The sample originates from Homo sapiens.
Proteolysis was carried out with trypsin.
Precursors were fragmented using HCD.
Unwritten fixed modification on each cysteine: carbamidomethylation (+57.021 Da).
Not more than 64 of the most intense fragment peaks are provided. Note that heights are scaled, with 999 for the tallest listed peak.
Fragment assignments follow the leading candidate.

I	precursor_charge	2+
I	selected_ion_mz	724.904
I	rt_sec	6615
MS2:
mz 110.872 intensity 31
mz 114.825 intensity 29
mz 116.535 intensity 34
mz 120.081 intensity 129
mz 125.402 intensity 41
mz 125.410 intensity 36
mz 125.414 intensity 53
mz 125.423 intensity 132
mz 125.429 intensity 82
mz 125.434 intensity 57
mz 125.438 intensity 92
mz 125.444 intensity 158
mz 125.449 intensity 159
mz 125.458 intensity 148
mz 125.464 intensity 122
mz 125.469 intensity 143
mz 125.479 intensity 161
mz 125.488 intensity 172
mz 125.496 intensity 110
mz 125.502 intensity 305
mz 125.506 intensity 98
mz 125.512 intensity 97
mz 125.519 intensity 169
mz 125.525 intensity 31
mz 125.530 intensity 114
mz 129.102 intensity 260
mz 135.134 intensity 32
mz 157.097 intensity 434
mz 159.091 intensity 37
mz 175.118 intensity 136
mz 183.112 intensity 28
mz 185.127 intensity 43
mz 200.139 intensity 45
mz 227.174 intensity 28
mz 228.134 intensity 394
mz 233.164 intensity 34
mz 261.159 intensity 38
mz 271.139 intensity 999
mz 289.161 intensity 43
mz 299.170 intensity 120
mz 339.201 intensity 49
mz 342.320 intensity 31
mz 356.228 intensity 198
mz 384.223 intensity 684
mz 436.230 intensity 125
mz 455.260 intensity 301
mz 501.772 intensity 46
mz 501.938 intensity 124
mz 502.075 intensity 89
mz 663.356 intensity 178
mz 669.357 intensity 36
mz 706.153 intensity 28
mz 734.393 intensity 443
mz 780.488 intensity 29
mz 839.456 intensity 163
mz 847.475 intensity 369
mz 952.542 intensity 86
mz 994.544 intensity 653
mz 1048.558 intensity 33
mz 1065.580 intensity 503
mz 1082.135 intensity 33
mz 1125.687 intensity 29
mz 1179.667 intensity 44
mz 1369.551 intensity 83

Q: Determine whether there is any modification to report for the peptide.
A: Yes, report carbamylation on the N-terminus.

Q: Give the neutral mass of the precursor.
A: 1447.793 Da, calculated as (m/z − 1.00728) × 2.

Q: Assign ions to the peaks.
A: [(120.081, "immonium F"), (129.102, "a1"), (157.097, "b1"), (175.118, "y1"), (185.127, "int(LA)"), (200.139, "int(NL-CO)"), (228.134, "int(NL)"), (233.164, "int(FI-CO)"), (261.159, "int(FI)"), (271.139, "b2"), (289.161, "y2"), (299.170, "int(NLA)"), (356.228, "a3"), (384.223, "b3"), (436.230, "y3"), (455.260, "b4"), (663.356, "y5"), (734.393, "y6"), (847.475, "y7"), (994.544, "y8"), (1048.558, "y9-NH3"), (1065.580, "y9")]

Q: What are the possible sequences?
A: [Carbamyl]-LNLAFIANLFNR
Probability correct: 0.99
Other possibilities: n/a

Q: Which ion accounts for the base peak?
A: It is b2 at m/z 271.139: the first 2 residues (LN), charge 1+.

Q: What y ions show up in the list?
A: y1, y2, y3, y5, y6, y7, y8 and y9.